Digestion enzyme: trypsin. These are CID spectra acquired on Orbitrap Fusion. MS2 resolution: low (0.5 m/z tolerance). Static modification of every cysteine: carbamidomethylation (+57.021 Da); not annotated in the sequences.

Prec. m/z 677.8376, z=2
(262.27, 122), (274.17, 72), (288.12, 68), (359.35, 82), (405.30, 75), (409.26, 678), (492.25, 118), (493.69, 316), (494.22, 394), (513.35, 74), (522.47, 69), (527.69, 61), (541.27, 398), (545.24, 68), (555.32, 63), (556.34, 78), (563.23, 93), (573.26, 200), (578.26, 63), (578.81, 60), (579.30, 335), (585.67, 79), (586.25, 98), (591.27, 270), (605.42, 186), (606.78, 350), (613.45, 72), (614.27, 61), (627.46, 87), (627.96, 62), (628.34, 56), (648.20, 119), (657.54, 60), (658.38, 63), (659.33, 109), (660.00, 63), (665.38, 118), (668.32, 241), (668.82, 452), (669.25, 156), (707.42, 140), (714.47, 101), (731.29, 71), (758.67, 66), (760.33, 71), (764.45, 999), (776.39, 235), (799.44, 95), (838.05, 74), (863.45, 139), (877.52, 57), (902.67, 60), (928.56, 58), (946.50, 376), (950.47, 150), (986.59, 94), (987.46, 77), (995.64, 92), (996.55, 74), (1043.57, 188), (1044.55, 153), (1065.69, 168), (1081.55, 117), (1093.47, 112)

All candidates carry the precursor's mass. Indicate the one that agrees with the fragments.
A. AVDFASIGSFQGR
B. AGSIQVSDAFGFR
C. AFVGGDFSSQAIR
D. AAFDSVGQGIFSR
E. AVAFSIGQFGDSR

AAFDSVGQGIFSR, option D. How many b and y ions match? 3 for A, 5 for B, 3 for C, 17 for D and 2 for E.

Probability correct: 0.99
What each peak is: y3+ +FSR at 409.26, y4+ +I at 522.47, y5+ +G at 579.30, y6+ +Q at 707.42, y7+ +G at 764.45, y8+ +V at 863.45, y9+ +S at 950.47, y10+ +D at 1065.69, y11++ +F at 606.78, b4+ at 405.30, b5+ +S at 492.25, b6+ +V at 591.27, b7+ +G at 648.20, b8+ +Q at 776.39, b10+ +GI at 946.50, b11+ +F at 1093.47, b6-H2O+ at 573.26, b10-H2O+ at 928.56, y2+ or a3+ at 262.27, p-H2O++ at 668.82